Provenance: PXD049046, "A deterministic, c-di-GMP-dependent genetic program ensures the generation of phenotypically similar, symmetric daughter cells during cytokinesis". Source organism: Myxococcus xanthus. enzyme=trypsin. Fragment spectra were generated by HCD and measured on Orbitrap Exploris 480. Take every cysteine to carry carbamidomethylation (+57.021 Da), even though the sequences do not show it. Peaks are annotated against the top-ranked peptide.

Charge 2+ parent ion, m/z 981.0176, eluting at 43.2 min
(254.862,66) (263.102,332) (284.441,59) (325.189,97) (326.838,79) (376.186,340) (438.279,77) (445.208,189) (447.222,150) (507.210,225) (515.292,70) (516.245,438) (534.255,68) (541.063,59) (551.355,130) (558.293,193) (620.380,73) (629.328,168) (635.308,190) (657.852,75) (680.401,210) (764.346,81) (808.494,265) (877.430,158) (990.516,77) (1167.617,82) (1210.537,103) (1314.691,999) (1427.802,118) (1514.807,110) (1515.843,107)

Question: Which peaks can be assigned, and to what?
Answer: y4 507.210, y5 635.308, y6 764.346, y7 877.430, y8 990.516, y11 1314.691, y11++ 657.852, y13 1514.807, b2 263.102, b3 376.186, b4 447.222, b5 534.255, b5-H2O 516.245, b6-H2O 629.328, internal-IPN 325.189, internal-PNLLL 551.355, internal-PNLLLE 680.401

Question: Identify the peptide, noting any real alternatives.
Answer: DFLASIPNLLLEKPFDE
Assignment confidence: 0.99

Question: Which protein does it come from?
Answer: histidine kinase (HNV28_06450, A0A7Y4MQZ3), residues 931 to 947.